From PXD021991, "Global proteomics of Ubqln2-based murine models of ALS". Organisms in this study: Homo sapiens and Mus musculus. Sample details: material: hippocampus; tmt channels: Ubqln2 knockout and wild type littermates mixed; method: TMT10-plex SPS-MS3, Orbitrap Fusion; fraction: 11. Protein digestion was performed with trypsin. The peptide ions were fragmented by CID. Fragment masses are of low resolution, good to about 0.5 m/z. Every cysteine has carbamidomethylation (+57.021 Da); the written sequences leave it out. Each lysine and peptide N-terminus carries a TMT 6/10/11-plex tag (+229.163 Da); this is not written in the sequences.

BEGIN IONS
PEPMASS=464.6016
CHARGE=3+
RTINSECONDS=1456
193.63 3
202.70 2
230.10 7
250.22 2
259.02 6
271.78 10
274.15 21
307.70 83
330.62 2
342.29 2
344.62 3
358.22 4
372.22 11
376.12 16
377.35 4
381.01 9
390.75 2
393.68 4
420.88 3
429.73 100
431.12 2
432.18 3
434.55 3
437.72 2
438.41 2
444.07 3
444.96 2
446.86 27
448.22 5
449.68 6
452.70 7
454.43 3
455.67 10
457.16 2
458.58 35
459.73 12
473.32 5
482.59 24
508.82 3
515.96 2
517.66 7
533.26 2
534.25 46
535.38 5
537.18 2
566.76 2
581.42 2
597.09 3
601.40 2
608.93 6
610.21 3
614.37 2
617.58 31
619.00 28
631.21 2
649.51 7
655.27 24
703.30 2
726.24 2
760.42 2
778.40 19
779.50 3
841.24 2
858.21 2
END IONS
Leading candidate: RLDEDSAK
ID confidence: 99%
Modified residues: only the fixed ones; Explained intensity: 51%; Bonds covered: 5 of 7
Annotated peaks: 376.12 (y1+) | 534.25 (y3+) | 778.40 (y5+) | 307.70 (b3++) | 372.22 (b4++) | 429.73 (b5++) | 473.32 (b6++) | 508.82 (b7++) | 381.01 (y5-H2O++ or y5-NH3++) | 458.58 (prec-H2O+++) | 535.38 (y3+ 13C) | 779.50 (y5+ 13C)